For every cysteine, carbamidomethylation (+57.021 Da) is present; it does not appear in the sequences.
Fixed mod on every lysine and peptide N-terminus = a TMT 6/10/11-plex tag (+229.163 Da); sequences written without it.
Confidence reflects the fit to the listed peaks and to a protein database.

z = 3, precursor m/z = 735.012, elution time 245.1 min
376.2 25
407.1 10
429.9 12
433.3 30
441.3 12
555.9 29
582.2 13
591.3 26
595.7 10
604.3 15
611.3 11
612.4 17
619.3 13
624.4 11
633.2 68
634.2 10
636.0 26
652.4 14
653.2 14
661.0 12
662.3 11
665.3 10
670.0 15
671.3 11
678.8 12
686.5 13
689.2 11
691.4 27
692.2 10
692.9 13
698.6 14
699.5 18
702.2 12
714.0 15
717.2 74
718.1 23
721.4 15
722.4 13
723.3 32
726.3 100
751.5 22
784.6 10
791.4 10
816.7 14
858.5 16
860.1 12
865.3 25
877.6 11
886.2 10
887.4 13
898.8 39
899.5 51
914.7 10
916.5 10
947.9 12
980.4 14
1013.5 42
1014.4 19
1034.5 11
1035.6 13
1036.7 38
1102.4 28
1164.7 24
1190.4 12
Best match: YVVCFDPLDGSSNIDCL (90%)
PTMs: only the fixed ones
Theoretical neutral mass: 2202.0176 Da
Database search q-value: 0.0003
Termini: one end was not made by the enzyme
Stretches of unproven order: Y1-V3, F5-D6, P7-L8, S12-I14, D15-C16
Fragment assignments: 407.1 = y3; 591.3 = b3; 612.4 = b8++; 670.0 = b9++; 698.6 = b10++; 721.4 = y6; 751.5 = b4; 865.3 = y8; 898.8 = b14++; 980.4 = y9; 1013.5 = b6; 1014.4 = b6 isotope; 1036.7 = b16++; 1190.4 = y11

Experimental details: In terms of species, the sample is from Rattus norvegicus. Sample details: strain: Han Wistar (RjHan:WI); time: 12 weeks on diet; diet: CDAA and CSAA animals mixed in one TMT plex. Digest: trypsin. Instrument: Orbitrap Fusion Lumos (fragmentation by CID). Fragment masses are of low resolution, good to about 0.5 m/z.